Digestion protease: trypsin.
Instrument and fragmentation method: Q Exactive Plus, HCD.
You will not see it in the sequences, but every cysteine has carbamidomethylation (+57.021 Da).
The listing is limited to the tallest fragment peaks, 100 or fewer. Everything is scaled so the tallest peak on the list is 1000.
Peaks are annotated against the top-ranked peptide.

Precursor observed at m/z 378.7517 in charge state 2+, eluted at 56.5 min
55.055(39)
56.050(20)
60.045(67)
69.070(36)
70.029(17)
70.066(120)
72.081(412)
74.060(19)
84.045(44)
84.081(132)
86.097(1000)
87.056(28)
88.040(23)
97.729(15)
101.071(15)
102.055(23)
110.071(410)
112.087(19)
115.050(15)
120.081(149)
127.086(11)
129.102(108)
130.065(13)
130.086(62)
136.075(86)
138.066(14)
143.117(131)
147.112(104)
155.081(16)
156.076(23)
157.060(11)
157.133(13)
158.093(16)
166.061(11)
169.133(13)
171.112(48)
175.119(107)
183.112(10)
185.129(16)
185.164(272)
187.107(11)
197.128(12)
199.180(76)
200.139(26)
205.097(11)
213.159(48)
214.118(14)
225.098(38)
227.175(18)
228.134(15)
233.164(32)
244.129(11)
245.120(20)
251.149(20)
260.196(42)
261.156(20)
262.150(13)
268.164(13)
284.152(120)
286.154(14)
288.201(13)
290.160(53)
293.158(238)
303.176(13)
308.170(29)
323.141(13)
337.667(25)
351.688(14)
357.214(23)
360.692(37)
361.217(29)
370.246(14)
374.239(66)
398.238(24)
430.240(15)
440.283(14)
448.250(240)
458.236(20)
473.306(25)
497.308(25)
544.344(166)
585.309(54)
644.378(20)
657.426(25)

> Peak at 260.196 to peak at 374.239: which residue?
The peaks are 114.043 apart, matching asparagine (N) with residue mass 114.043.

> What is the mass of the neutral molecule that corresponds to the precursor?
755.489 Da. Working: subtract the proton mass 1.00728 from the m/z, then multiply by 2.

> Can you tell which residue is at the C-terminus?
Lysine, K.

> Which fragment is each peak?
147.11  y1 +K
260.20  y2 +L
374.24  y3 +N
473.31  y4 +V
544.34  y5 +A
657.43  y6 +I
213.16  b2 +VI
497.31  b5 +AVN
129.10  y1-18
130.09  y1-17
357.21  y3-17
185.16  a2
143.12  int AV-28
157.13  int IA-28
171.11  int AV
185.13  int IA
200.14  int NL-28
214.12  int VN
228.13  int NL
398.24  int IAVN
72.08  V immonium
84.08  K-17 immonium
86.10  L/I immonium
87.06  N immonium

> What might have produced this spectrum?
VIAVNLK
How sure: 0.99

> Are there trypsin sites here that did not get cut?
None.